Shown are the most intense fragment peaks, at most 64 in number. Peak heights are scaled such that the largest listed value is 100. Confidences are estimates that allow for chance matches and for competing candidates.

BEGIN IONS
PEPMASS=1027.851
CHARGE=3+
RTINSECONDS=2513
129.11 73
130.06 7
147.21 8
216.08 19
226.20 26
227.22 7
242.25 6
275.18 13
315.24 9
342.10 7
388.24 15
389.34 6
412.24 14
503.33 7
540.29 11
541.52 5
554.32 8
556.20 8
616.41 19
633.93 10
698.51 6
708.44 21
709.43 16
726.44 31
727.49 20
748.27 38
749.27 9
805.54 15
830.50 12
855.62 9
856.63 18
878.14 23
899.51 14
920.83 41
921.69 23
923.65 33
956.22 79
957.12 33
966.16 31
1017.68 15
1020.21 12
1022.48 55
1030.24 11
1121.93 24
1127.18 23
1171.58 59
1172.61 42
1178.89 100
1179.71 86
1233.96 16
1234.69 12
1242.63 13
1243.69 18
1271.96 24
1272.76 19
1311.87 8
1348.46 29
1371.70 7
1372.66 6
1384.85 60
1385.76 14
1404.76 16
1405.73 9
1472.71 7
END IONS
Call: EDKGNAKLWDDVLTSLQDGPYQ[Deamidated]IFLSK (very low, 25%)
Assigned peaks:
129.11,y1-H2O+
147.21,y1+
216.08,y2-H2O+ or b4++
412.24,b4-H2O+
899.51,y7+
1233.96,y21++
1371.70,b12+
1372.66,b12+ 13C

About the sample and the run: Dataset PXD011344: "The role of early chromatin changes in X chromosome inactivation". The origin of the sample is Mus musculus. Recorded for this sample: strain: TX1072 female embryonic stem cell line or derived clone; material: embryonic stem cell nuclear extract; extract: anti-FLAG immunoprecipitation, on-bead digest. The protein sample was treated with trypsin for digestion. The measurements used Orbitrap Fusion as the mass spectrometer and HCD for fragmentation. Expect fragment mass errors of up to 0.5 m/z.